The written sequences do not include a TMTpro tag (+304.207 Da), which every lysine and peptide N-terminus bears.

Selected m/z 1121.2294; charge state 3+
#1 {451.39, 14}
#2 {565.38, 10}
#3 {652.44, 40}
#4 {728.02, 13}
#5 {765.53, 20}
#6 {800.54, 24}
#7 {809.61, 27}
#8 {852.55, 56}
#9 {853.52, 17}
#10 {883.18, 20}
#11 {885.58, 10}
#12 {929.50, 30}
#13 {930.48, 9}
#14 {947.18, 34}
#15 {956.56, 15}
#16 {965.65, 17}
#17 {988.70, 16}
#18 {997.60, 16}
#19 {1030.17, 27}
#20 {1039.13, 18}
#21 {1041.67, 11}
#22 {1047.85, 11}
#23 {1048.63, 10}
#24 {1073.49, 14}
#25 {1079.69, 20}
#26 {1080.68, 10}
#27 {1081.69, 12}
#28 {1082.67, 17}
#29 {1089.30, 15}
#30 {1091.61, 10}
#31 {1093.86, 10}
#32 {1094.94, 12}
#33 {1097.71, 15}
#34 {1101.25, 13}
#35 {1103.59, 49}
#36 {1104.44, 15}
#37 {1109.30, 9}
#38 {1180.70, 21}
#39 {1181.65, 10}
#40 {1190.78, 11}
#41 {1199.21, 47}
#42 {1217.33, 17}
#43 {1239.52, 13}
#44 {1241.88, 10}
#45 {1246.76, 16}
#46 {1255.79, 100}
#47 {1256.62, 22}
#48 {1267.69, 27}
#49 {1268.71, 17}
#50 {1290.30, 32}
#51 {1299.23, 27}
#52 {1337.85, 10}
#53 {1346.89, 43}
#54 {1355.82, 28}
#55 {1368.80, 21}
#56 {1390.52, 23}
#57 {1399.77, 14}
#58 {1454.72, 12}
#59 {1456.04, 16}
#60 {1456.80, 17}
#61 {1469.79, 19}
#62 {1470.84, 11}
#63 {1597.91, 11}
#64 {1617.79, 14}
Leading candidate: HQDDEPVNSQYFQTTSTNLSLSNK - 0.99
PTMs: only the fixed ones; Calculated monoisotopic mass: 3360.6719 Da; Mass error: -1.7 ppm; Bonds covered: 16 of 23; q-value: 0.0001; Protein: RPA-related protein RADX (RADX, Q6NSI4); Observed mass: 3360.666 Da; Order taken from the database: H1-E5, P6-N8, S9-Q10
Assignments:
#1 {451.39, 14} "y1"
#2 {565.38, 10} "y2"
#3 {652.44, 40} "y3"
#4 {728.02, 13} "b10++"
#5 {765.53, 20} "y4"
#6 {800.54, 24} "b4 or b11-H2O++"
#7 {809.61, 27} "b11++"
#8 {852.55, 56} "y5"
#9 {853.52, 17} "y5 isotope"
#10 {883.18, 20} "b12++"
#11 {885.58, 10} "?"
#12 {929.50, 30} "b5"
#13 {930.48, 9} "b5 isotope"
#14 {947.18, 34} "b13++"
#15 {956.56, 15} "?"
#16 {965.65, 17} "y6"
#17 {988.70, 16} "b14-H2O++"
#18 {997.60, 16} "b14++"
#19 {1030.17, 27} "?"
#20 {1039.13, 18} "b15-H2O++"
#21 {1041.67, 11} "?"
#22 {1047.85, 11} "?"
#23 {1048.63, 10} "?"
#24 {1073.49, 14} "?"
#25 {1079.69, 20} "y7"
#26 {1080.68, 10} "y7 isotope"
#27 {1081.69, 12} "?"
#28 {1082.67, 17} "b16-H2O++"
#29 {1089.30, 15} "?"
#30 {1091.61, 10} "b16++"
#31 {1093.86, 10} "?"
#32 {1094.94, 12} "?"
#33 {1097.71, 15} "?"
#34 {1101.25, 13} "?"
#35 {1103.59, 49} "?"
#36 {1104.44, 15} "?"
#37 {1109.30, 9} "?"
#38 {1180.70, 21} "y8"
#39 {1181.65, 10} "y8 isotope"
#40 {1190.78, 11} "?"
#41 {1199.21, 47} "b18++"
#42 {1217.33, 17} "y19++"
#43 {1239.52, 13} "b8"
#44 {1241.88, 10} "?"
#45 {1246.76, 16} "b19-H2O++"
#46 {1255.79, 100} "b19++"
#47 {1256.62, 22} "?"
#48 {1267.69, 27} "y9"
#49 {1268.71, 17} "y9 isotope"
#50 {1290.30, 32} "b20-H2O++"
#51 {1299.23, 27} "b20++"
#52 {1337.85, 10} "?"
#53 {1346.89, 43} "b21-H2O++"
#54 {1355.82, 28} "b21++"
#55 {1368.80, 21} "y10"
#56 {1390.52, 23} "?"
#57 {1399.77, 14} "?"
#58 {1454.72, 12} "b10"
#59 {1456.04, 16} "?"
#60 {1456.80, 17} "?"
#61 {1469.79, 19} "y11"
#62 {1470.84, 11} "y11 isotope"
#63 {1597.91, 11} "y12"
#64 {1617.79, 14} "b11"

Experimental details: The sample is from Homo sapiens. HEK293T cells were subjected to Torin1 treatment or withdrawal of single amino acids, and newly synthesized proteins were labelled with azidohomoalanine, enriched on streptavidin and quantified by TMTpro 16plex. Trypsin digestion with RapiGest, TMTpro 16plex labelling, C18 SPE, Accucore150 column 180 min gradient, Orbitrap Fusion Lumos, MS3 TMT with real-time search. Conditions of this sample: strain: HEK293T; material: cultured cells; extract: AHA-labelled newly synthesized proteins, streptavidin enrichment. The peptides come from proteins digested with trypsin. Fragment spectra were generated by CID and measured on Orbitrap Fusion Lumos. Low-resolution MS/MS; allow 0.5 m/z on fragment masses.